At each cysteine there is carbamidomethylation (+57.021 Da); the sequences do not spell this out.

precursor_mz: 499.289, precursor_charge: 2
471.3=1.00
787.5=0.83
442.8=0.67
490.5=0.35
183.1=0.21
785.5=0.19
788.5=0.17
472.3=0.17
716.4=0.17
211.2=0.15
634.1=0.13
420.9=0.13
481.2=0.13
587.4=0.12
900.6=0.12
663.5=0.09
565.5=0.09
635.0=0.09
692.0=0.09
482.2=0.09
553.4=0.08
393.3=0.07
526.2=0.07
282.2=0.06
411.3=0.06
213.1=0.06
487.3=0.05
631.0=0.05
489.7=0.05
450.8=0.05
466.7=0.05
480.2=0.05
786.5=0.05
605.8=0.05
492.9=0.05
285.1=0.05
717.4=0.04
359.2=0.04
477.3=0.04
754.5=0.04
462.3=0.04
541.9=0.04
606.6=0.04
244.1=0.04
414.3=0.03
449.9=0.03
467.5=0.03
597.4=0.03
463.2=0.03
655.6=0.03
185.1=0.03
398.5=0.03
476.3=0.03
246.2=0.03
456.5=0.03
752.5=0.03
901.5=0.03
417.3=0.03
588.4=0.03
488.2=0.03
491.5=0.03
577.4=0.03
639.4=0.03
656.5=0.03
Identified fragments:
a(2)+: 183.1
b(2)+: 211.2
y(2)+: 246.2
b(3)+: 282.2
y(3)+: 359.2
b(4)+: 411.3
y(4)+: 472.3
prec-H2O++: 490.5
b(5)+: 526.2
y(5)+: 587.4
y(5)+ M+1: 588.4
b(6)+: 639.4
y(6)+: 716.4
y(6)+ M+1: 717.4
b(7)+: 752.5
y(7)+: 787.5
y(7)+ M+1: 788.5
y(8)+: 900.6
y(8)+ M+1: 901.5
Sequences that fit: {"PLAEDLLAR": "almost certain, 99%"}
PTMs: none | Monoisotopic mass: 996.5604 Da | Intensity explained: 40% | Residues the ladder does not order: A8-R9

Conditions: Sample conditions: run type: standard; material: synthetic tryptic peptide pool. Precursors were fragmented using CID; instrument: Orbitrap Fusion ETD. Fragment masses are of low resolution, good to about 0.5 m/z. Origin: chemical peptide synthesis.